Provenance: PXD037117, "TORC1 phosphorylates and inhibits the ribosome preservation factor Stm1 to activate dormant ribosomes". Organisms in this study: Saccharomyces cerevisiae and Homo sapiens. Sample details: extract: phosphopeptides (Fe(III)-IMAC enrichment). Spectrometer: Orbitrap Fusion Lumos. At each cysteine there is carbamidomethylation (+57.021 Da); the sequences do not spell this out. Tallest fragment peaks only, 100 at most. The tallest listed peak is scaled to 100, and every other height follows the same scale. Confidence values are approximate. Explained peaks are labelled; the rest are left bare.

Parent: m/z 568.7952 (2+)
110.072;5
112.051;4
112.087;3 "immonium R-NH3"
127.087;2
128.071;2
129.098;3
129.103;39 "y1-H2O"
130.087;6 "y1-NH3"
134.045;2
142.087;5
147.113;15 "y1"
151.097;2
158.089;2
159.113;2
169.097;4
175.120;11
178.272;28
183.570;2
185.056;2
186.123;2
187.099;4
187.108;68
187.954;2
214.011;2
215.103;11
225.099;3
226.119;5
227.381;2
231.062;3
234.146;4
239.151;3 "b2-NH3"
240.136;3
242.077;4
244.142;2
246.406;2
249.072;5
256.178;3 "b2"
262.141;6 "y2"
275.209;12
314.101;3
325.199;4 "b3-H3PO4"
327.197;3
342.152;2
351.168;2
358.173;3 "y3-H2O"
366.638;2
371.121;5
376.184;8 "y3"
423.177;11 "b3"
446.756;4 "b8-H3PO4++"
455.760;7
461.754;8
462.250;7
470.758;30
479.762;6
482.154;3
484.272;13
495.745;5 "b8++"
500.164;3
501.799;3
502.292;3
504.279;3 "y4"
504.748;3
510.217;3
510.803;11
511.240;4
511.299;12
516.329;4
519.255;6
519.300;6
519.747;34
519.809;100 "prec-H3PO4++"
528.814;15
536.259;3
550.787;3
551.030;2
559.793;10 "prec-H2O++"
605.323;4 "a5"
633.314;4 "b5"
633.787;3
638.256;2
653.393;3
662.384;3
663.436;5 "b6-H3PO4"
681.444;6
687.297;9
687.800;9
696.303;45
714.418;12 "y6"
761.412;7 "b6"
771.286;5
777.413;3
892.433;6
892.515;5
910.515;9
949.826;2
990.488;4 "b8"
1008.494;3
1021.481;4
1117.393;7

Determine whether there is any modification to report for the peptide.
Affirmative: phosphorylation on S3.

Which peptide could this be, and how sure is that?
VRS[Phospho]PLKNDK (firm)

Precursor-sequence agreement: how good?
The error is +0.7 ppm relative to the theoretical m/z of 568.7948.